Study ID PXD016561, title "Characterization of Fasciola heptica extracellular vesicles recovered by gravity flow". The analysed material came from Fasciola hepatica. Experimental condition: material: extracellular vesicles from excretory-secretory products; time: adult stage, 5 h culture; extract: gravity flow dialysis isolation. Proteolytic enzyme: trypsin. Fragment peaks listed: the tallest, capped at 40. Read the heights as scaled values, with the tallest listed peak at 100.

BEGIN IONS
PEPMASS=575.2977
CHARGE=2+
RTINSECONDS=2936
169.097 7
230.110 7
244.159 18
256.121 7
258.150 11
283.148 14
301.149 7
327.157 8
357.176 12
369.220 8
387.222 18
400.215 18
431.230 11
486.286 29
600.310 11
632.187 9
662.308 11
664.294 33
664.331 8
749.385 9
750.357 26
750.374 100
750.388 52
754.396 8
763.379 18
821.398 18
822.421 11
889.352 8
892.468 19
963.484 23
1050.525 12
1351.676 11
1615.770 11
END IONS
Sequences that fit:
- VSAAAPFETTR | fairly confident, 90%
Backbone bonds with an ion: 4 of 10 | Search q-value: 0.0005 | Protein match: Myophilin (D915_005327, A0A4E0RTH9) | Protein positions: 101-111 | Measured neutral mass: 1148.581 Da | Stretches of unproven order: P6-R11
Assigned peaks: 750.37 = y6, 892.47 = y8, 963.48 = y9, 1050.53 = y10, 258.15 = b3, 400.22 = b5, 169.10 = b2-H2O, 301.15 = int. SAAA